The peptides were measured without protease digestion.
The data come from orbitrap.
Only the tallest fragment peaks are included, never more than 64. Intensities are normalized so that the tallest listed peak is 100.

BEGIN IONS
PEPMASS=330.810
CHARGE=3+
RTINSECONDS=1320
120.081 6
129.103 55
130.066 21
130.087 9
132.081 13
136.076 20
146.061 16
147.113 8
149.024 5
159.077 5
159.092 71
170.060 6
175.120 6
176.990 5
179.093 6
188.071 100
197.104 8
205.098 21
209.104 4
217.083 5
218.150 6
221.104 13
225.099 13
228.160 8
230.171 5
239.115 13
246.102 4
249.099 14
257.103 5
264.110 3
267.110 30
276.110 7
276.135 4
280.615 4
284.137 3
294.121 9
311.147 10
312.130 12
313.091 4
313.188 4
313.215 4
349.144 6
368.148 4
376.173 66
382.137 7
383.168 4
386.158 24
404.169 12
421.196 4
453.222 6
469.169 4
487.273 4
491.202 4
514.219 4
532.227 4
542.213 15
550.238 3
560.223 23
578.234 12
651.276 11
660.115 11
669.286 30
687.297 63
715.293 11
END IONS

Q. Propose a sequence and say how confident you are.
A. {"HEHSSHAW": 0.99}

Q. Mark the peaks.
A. 159.092 immonium W, 205.098 y(1), 239.115 a(2), 246.102 b(4)^2+, 249.099 b(2)-H2O, 267.110 b(2), 276.135 y(2), 280.615 b(5)-H2O^2+, 294.121 int(HSS-H2O), 312.130 int(HSS), 349.144 b(6)-H2O^2+, 376.173 a(3), 383.168 int(SSHA), 386.158 b(3)-H2O, 404.169 b(3), 491.202 b(4), 550.238 a(5), 560.223 b(5)-H2O, 578.234 b(5), 687.297 a(6), 715.293 b(6)

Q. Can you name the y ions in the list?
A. y1 and y2.

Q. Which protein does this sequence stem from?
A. DDB1- and CUL4-associated factor 5 (DCAF5, Q96JK2), residues 747 to 754.

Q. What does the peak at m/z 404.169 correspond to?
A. m/z 404.169 is due to b(3), that is, the first 3 residues (HEH), charge 1+.